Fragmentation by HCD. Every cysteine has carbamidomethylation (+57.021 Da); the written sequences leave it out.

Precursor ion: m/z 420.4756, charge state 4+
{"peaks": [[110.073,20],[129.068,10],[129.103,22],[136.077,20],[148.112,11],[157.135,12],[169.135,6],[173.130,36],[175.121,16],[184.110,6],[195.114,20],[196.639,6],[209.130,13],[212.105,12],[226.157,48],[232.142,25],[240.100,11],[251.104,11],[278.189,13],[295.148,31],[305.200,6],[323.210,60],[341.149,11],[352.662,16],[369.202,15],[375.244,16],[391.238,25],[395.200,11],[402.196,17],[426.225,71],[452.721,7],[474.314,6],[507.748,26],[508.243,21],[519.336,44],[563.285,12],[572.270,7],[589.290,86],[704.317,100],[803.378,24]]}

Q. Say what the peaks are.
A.
175.12 → y1+
232.14 → y2+
369.20 → y3+
426.23 → y4+
589.29 → y5+
295.15 → y5++
704.32 → y6+
352.66 → y6++
402.20 → y7++
452.72 → y8++
226.16 → b2+
323.21 → b3+
519.34 → b5+
507.75 → y9-H2O++
508.24 → y9-NH3++
572.27 → y10-NH3++
209.13 → b2-NH3+
305.20 → b3-H2O+
195.11 → PP internal
391.24 → PPPV internal
110.07 → imm H
136.08 → imm Y

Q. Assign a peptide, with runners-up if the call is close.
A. KPPPVQQTVDYGHGR
Confidence: high, 99%

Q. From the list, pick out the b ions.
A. b2, b3 and b5.

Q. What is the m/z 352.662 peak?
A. The peak at m/z 352.662 belongs to y6++, i.e. the last 6 residues (DYGHGR), charge 2+.